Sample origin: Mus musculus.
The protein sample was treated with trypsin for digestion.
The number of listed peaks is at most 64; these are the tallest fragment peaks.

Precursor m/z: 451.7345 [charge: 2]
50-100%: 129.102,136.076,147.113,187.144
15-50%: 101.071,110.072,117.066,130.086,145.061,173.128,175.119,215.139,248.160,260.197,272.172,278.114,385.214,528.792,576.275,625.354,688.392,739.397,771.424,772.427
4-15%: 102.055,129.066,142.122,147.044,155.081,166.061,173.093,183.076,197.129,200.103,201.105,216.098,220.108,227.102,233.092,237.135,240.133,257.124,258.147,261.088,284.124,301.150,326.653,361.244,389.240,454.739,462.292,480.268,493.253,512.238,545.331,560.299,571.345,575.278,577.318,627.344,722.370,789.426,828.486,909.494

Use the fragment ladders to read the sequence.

The uncharged mass of the precursor at m/z 451.7345 (2+) is 901.454 Da.

y ladder (C-terminus first), start = water + proton (19.018):
y1 147.113: +128.095 = K
y2 248.160: +101.047 = T
y3 361.244: +113.084 = L/I
y4 462.292: +101.048 = T
y5 625.354: +163.062 = Y
y6 739.397: +114.043 = N
Whole peptide (MH+) minus the last y ion: 163.06 = Y

Answer: the peptide is YNYTITK, with calculated mass 901.455 Da. The mass differences alone cannot distinguish L from I.

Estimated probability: 0.99
Fragment assignments:
mz,ion
147.11,y1
248.16,y2
361.24,y3
462.29,y4
625.35,y5
739.40,y6
278.11,b2
129.10,y1-H2O
130.09,y1-NH3
722.37,y6-NH3
261.09,b2-NH3
136.08,immonium Y
Likely co-fragmented peptide: SGAQVHPEGVELK, 3+, precursor 450.90. Ions: b2 145.06, b3 216.10, y2 260.20, y3 389.24, y5 545.33, y7 771.42